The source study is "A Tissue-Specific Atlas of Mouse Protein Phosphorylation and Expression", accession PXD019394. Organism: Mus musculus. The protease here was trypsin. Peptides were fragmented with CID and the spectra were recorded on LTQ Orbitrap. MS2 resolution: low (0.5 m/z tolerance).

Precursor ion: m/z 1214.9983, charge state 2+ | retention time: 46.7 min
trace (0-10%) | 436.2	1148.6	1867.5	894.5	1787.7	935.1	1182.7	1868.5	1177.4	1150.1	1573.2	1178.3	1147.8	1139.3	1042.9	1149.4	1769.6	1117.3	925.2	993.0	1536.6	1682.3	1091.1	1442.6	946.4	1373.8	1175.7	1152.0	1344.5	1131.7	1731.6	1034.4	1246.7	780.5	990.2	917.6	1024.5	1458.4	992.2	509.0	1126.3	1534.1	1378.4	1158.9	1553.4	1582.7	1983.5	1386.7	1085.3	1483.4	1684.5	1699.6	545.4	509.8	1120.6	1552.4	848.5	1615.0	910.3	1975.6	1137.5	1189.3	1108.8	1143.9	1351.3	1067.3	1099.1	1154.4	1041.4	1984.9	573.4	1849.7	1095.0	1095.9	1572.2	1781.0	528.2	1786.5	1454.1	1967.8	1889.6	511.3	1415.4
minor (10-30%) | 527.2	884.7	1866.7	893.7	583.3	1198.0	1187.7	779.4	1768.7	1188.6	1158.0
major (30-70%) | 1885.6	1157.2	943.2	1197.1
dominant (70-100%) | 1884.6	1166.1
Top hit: NTETVPSQNNS(+79.97)GSSS(+79.97)PVFNFR - highly likely, 85%
Modifications: phosphorylation on S11 and phosphorylation on S15 | Elemental formula: C95H147N29O42P2 | Precursor mass error: +3.6 ppm | Matched intensity: 47% | Bond coverage: 9 of 20 | Source protein: Calmodulin-regulated spectrin-associated protein 3 (Camsap3, Q80VC9) | Location: 337-357 | Taxon: Mus musculus | Stretches of unproven order: N1-V5, S7-N10, P16-V17, N19-R21
Ions assigned:
y3+	436.2
b5-H2O+	527.2
b5+	545.4
y4+	583.3
y6+	779.4
y6+ M+1	780.5
y7-H3PO4+	848.5
y16++	943.2
y7+	946.4
y9+	1120.6
b11-H3PO4+	1154.4
precursor-H3PO4++	1166.1
y10+	1177.4
y10+ M+1	1178.3
y11+	1344.5
y15+	1787.7
y16-H2O+	1866.7
y16-H2O+ M+1	1867.5
y16+	1884.6
y16+ M+1	1885.6